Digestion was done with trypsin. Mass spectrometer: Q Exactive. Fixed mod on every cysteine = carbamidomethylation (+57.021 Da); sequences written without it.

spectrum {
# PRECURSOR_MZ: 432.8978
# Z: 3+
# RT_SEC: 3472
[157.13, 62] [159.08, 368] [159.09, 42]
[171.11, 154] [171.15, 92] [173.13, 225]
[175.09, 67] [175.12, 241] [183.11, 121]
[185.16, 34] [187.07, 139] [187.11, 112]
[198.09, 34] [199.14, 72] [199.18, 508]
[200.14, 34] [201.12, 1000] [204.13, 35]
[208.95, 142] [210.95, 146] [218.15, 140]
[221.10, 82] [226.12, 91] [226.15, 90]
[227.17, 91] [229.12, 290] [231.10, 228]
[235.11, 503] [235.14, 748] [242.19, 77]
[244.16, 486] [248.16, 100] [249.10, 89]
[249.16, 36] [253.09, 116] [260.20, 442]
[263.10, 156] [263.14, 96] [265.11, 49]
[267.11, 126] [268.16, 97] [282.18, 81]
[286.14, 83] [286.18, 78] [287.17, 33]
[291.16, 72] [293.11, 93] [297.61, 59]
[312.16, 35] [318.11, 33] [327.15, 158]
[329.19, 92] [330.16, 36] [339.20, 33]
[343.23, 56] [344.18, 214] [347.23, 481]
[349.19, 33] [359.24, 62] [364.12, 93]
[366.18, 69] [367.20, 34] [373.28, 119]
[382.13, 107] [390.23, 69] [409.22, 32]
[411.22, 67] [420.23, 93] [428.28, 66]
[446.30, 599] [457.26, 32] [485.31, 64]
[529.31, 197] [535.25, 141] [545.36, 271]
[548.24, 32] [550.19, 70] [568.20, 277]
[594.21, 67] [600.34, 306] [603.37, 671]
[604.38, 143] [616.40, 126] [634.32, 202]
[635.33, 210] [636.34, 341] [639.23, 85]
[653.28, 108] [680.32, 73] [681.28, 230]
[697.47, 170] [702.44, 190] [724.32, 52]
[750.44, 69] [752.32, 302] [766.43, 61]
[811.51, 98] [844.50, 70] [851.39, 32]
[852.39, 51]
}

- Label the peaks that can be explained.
  260.20 is y2, 347.23 is y3, 446.30 is y4, 545.36 is y5, 616.40 is y6, 844.50 is y8, 187.07 is b2, 568.20 is b5, 681.28 is b6, 752.32 is b7, 851.39 is b8, 242.19 is y2-H2O, 428.28 is y4-H2O, 550.19 is b5-H2O, 159.08 is a2, 724.32 is a7, 268.16 is int. VVS-H2O, 286.18 is int. VVS, 364.12 is int. EHD-H2O, 366.18 is int. HDL, 382.13 is int. EHD

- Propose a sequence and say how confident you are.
  GEEHDLAVVSIK 99%

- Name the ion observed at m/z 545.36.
  The ion observed at m/z 545.36 is y5. It represents the last 5 residues (VVSIK), charge 1+.

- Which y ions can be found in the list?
  y2, y3, y4, y5, y6 and y8.